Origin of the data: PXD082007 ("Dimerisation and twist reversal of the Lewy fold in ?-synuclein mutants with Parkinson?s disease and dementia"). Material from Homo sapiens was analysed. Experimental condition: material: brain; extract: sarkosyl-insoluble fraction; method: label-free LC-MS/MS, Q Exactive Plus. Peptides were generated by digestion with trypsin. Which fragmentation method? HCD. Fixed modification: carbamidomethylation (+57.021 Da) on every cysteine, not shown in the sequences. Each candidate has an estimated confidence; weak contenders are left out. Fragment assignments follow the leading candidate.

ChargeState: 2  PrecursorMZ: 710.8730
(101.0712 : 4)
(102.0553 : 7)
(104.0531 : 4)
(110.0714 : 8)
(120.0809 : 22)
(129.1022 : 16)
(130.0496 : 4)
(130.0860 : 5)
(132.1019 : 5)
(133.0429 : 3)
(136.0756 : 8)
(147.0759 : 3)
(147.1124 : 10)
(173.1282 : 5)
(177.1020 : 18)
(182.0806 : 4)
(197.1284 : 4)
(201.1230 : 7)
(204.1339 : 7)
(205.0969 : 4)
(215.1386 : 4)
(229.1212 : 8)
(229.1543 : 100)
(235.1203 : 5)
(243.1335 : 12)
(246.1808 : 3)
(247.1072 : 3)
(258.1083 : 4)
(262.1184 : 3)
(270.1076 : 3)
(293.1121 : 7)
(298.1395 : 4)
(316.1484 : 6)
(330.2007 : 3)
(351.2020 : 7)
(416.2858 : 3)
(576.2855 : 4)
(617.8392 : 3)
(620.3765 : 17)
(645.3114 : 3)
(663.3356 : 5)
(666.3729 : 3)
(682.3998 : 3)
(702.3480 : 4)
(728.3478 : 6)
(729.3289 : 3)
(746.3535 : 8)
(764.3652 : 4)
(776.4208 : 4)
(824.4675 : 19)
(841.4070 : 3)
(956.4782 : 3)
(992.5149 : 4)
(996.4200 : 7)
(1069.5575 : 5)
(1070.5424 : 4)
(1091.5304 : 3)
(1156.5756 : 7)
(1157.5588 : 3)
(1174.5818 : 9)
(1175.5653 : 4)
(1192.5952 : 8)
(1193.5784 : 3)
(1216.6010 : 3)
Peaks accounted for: 132.10: y1, 229.15: y2, 330.20: y3, 645.31: y6, 992.51: y9, 229.12: b2, 316.15: b3, 663.34: b6, 776.42: b7, 1091.53: b10, 1192.60: b11, 298.14: b3-H2O, 1174.58: b11-H2O, 1175.57: b11-NH3, 201.12: a2, 702.35: p-NH3++, 576.29: int. PHLNN, 110.07: immonium H
Best match: IDSIPHLNNSTPL
Est. probability: 99%
Competing matches: -
Modifications: none | Formula: C62H101N17O21 | Theoretical neutral mass: 1419.7358 Da | Bonds covered: 8 of 12 | Residues the ladder does not order: I1-D2, P5-H6, N8-S10